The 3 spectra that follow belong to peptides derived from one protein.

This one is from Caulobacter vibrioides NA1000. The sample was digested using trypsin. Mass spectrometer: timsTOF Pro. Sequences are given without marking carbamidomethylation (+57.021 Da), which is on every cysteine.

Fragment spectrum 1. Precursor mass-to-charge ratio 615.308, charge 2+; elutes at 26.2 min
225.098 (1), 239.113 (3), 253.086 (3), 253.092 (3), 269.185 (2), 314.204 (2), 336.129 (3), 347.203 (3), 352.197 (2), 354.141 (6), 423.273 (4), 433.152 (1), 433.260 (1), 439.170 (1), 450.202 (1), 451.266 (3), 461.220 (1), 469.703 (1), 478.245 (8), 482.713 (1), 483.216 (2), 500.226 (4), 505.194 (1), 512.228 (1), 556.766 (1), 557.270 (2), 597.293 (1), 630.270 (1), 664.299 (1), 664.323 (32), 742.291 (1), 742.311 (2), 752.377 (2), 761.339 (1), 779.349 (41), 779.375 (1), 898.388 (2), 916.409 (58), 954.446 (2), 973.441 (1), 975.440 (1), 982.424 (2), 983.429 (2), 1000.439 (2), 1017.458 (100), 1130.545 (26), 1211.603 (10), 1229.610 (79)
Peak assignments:
ion	m/z
y3	347.203
y4	478.245
y5	664.323
y6	779.349
y7	916.409
y8	1017.458
y9	1130.545
b3	314.204
b4	451.266
b6	752.377
b8	954.446
y4-NH3	461.220
y6-H2O	761.339
y7-H2O	898.388
y8-NH3	1000.439
y8-H2O(2+)	500.226
y9-H2O(2+)	556.766
b4-H2O	433.260
a4	423.273
prec	1229.610
int. HD-CO	225.098
int. TH	239.113
int. HD	253.092
int. THD-H2O	336.129
int. ITH	352.197
int. THD	354.141
int. DWM	433.152
int. HDW	439.170
Top hit: VITHDWMATR
Probability correct: 99%

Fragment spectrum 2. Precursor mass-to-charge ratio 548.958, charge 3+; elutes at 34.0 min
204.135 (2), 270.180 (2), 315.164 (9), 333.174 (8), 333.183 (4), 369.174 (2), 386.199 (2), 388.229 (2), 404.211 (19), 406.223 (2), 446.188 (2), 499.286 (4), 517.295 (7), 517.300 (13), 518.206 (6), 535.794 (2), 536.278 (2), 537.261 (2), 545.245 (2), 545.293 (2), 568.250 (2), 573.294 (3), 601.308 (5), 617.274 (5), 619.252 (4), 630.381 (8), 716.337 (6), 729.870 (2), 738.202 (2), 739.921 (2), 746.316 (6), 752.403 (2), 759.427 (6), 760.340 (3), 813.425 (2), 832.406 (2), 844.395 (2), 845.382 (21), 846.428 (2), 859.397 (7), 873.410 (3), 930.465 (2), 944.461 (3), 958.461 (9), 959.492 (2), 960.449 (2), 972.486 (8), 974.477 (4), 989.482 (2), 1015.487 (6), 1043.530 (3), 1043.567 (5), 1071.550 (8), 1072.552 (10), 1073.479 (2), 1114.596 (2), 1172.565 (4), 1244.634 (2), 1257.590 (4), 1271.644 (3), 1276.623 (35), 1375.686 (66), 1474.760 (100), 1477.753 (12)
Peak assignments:
ion	m/z
y2	204.135
y3	333.174
y4	404.211
y5	517.300
y6	630.381
y7	759.427
y9	989.482
y10(2+)	573.294
y11	1276.623
y12	1375.686
y13	1474.760
b3	270.180
b9	1015.487
y3-H2O	315.164
y4-H2O	386.199
y5-H2O	499.286
int. MRDD	518.206
Top hit: GIVVMRDDEIIAEGK
Probability correct: 99%

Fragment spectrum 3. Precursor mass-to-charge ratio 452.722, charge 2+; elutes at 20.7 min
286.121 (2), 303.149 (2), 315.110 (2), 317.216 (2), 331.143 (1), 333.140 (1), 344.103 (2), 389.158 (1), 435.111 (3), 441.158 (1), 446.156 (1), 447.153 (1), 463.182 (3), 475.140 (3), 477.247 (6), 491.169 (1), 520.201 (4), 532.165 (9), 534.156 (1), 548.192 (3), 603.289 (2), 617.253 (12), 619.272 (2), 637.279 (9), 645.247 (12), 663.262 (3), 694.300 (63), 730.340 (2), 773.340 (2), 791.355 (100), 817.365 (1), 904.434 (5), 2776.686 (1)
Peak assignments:
ion	m/z
y3	317.216
y4	477.247
y5	637.279
y6	694.300
y7	791.355
b6	645.247
a6	617.253
prec	904.434
int. PGC	315.110
int. CGI	331.143
int. GCCG	435.111
int. PGCC	475.140
int. PGCCG	532.165
Top hit: LPGCCGIK
Probability correct: 99%

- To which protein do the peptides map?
  Dihydroorotase (CCNA_00392, A0A0H3C5S1).

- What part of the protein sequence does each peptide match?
  LPGCCGIK (142-149), VITHDWMATR (387-396), GIVVMRDDEIIAEGK (418-432).

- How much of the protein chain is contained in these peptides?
  7% coverage, from 33 of 444 residues.